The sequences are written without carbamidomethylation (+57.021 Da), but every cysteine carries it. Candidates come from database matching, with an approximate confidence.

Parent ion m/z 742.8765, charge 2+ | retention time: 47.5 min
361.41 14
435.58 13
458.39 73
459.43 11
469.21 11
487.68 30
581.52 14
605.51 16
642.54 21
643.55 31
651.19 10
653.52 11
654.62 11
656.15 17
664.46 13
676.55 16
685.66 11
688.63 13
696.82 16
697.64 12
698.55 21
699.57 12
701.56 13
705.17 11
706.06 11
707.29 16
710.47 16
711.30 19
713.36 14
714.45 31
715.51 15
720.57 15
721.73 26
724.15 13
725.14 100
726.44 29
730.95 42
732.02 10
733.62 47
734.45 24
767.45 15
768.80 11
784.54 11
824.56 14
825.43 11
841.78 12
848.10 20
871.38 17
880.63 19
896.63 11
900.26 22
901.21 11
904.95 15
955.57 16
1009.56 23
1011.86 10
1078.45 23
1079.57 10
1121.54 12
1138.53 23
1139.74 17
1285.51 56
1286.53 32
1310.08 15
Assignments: 653.52: y(5) | 767.45: y(6) | 880.63: y(7) | 1009.56: y(8) | 1138.53: y(9) | 1285.51: y(10) | 643.55: y(10)++ | 707.29: y(11)++ | 1078.45: b(9) | 1121.54: y(9)-NH3 | 458.39: b(4)-H2O | 733.62: precursor-H2O++ | 459.43: b(4)-H2O isotope | 1079.57: b(9) isotope | 1286.53: y(10) isotope
Interpretation: AKFEELNMDLFK
Match confidence: 0.99
Bonds covered: 8 of 11
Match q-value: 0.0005
Protein's organism: Trypanosoma brucei
Observed mass: 1483.738 Da
Stretches of unproven order: M8-D9, L10-K12

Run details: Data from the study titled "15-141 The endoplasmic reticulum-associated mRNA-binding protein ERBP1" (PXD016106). Sample origin: Trypanosoma brucei. The sample: material: bloodstream-form cells, affinity-purified protein complexes; extract: tandem affinity purification eluate. Enzyme: trypsin. Instrument: LTQ Orbitrap, CID. The fragment scans are low resolution (about ±0.5 m/z).